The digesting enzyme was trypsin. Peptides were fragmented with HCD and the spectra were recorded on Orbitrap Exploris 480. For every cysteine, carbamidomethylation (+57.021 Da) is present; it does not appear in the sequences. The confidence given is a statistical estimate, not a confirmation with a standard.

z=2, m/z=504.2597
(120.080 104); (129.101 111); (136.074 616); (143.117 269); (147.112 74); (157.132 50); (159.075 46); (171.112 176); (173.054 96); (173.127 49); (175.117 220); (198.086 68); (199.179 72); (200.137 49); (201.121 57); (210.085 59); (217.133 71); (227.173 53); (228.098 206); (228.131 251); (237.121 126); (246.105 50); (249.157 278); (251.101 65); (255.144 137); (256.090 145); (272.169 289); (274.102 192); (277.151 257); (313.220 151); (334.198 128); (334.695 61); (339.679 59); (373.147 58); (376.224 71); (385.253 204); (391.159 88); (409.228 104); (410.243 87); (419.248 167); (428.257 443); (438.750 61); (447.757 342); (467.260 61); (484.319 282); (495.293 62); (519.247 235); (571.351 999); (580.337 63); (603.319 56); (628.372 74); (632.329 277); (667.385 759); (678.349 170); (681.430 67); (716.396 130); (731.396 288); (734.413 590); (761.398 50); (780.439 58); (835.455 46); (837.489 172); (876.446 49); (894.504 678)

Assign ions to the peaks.
- imm(Y), 136.074
- b2, 173.054
- y1, 175.117
- a3, 246.105
- y2-NH3, 255.144
- b3-H2O, 256.090
- y2, 272.169
- b3, 274.102
- y3, 385.253
- y7-H2O^2+, 409.228
- y4, 484.319
- y5, 571.351
- y6-H2O, 716.396
- y6, 734.413
- y7, 835.455

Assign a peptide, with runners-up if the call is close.
DGTYSVIPR (almost certain, 99%)

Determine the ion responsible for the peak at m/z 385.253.
You are looking at y3 at m/z 385.253, which corresponds to the last 3 residues (IPR), charge 1+.